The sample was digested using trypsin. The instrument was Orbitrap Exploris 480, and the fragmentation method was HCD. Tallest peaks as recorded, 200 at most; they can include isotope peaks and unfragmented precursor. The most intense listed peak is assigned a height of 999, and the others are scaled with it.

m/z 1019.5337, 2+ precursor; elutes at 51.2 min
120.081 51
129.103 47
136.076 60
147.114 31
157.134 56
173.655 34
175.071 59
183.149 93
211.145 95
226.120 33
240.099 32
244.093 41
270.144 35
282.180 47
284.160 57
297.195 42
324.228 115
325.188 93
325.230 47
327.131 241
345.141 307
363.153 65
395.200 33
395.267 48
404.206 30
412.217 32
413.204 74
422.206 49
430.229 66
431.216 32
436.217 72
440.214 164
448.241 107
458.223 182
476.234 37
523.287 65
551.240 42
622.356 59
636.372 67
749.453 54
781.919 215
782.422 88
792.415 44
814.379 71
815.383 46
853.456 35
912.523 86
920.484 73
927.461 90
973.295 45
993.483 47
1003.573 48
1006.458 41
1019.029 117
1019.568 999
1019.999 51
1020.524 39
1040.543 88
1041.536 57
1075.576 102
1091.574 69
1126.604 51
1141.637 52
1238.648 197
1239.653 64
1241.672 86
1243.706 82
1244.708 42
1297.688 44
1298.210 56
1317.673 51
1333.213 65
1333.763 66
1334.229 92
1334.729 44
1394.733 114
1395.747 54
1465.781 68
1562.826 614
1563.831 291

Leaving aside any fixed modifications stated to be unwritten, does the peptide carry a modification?
Negative.

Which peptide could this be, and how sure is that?
1) SSSTLPAGVYYYIINYVK (almost certain, 99%)

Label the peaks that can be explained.
y1-H2O 129.103 | imm(Y) 136.076 | y1 147.114 | b2 175.071 | int. LP-CO 183.149 | int. LP 211.145 | int. PAG 226.120 | b3-H2O 244.093 | int. PAGV 325.188 | b4-H2O 345.141 | b4 363.153 | a5 448.241 | b5-H2O 458.223 | b5 476.234 | y4 523.287 | y5 636.372 | y6 749.453 | y13++ 781.919 | y13++ isotope 782.422 | y7 912.523 | y8 1075.576 | y9 1238.648 | y9 isotope 1239.653 | y11 1394.733 | y11 isotope 1395.747 | y12 1465.781 | y13 1562.826 | y13 isotope 1563.831
Looks chimeric with: AIPILLNEDTDLVALAQTGTGKTAAFGFPLIQKIDSSSR (4+), giving b3 282.180 | b4 395.267 | y4 436.217 | y5 551.240 | y8 920.484 | y11 1243.706